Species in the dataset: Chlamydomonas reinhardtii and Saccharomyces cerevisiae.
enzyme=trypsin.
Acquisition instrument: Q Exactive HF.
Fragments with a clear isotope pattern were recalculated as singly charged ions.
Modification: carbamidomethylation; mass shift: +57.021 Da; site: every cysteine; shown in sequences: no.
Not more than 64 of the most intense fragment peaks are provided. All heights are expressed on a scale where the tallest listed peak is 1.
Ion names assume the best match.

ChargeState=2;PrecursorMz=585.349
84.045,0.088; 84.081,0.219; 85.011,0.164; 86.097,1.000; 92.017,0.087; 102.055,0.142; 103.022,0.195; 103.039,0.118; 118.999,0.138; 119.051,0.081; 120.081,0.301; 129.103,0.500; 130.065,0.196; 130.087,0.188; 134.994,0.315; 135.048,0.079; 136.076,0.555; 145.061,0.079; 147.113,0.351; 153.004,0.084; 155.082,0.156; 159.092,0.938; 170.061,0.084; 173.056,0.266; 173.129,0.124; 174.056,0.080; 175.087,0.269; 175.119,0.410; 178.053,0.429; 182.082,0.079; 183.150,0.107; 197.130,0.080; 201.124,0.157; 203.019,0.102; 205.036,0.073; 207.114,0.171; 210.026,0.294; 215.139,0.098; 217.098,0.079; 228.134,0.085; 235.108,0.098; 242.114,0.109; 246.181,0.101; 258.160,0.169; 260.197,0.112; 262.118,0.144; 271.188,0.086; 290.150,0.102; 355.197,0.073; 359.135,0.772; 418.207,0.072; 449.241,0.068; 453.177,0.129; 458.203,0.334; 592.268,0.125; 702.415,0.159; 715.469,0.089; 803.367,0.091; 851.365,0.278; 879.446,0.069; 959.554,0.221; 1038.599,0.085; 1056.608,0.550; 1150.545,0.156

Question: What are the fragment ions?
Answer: 86.097 immonium L/I, 1056.608 y11, 129.103 y1-H2O, 147.113 y1, 959.554 y10, 84.081 immonium K-NH3, 130.087 y1-NH3, 702.415 y7, 260.197 y2, 242.114 internal-PGS, 183.150 a2, 1038.599 y11-H2O, 355.197 b4

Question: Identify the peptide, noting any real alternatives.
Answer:
- IPGSIGSINALK, probability 99%

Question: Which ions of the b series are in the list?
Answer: b4.

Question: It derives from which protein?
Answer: GTPase-activating protein BEM2/IPL2 (BEM2, P39960, Saccharomyces cerevisiae), residues 2004 to 2015.

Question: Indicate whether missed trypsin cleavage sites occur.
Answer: No site was missed.